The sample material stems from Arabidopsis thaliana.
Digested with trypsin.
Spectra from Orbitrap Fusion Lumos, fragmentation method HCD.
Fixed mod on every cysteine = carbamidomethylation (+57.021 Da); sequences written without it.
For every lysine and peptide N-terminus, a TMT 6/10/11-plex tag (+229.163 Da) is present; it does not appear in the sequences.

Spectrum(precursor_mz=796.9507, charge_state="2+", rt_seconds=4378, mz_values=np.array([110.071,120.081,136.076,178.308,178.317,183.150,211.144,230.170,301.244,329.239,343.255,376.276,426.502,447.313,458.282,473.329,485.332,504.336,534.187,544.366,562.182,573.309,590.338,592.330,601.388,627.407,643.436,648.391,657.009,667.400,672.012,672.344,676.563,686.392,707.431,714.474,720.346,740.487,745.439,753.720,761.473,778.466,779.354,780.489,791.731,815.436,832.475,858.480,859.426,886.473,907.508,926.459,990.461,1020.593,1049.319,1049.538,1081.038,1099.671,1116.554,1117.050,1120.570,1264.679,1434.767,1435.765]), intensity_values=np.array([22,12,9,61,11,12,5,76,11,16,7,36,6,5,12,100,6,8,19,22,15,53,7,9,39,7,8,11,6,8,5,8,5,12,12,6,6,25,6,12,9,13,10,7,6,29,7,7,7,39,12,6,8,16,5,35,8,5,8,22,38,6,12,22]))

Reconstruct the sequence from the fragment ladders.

Precursor neutral mass is 1591.887 Da (m/z 796.9507, charge state 2+).

y series (read from the C-terminus; start 19.018, water plus a proton):
y1 376.276: +357.258 = K(+229.16)
y2 473.329: +97.053 = P
y3 544.366: +71.037 = A
y4 707.431: +163.065 = Y
y5 778.466: +71.035 = A
y6 907.508: +129.042 = E
y7 1020.593: +113.085 = L/I
MH+ exceeds the last y ion by 572.30, corresponding to a gap, left open

b series read N-terminus first; origin at a proton (1.007):
b1 329.239: +328.232 = V with the terminal +229.16
b2 458.282: +129.043 = E
b3 573.309: +115.027 = D
b4 686.392: +113.083 = L/I
b5 815.436: +129.044 = E
b6 886.473: +71.037 = A
b7 1049.538: +163.065 = Y
b8 1120.570: +71.032 = A
Step from the last b ion to MH+ less water: 454.31 = a gap that could be K(+229.16) + P

Peptide match VEDIEAYAPK; calc. mass 1591.886 Da. The mass differences alone cannot distinguish L from I.

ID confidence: very strong
Marked peaks: y2 = 473.33, cleaved tag = 230.17, b3 = 573.31, b6 = 886.47, b8 = 1120.57, y1 = 376.28, b7 = 1049.54, b5 = 815.44, y3 = 544.37, b1 = 329.24, y7 = 1020.59, y5 = 778.47, y6 = 907.51, y4 = 707.43, b2 = 458.28, b4 = 686.39, a1 = 301.24, immonium Y = 136.08, a6 = 858.48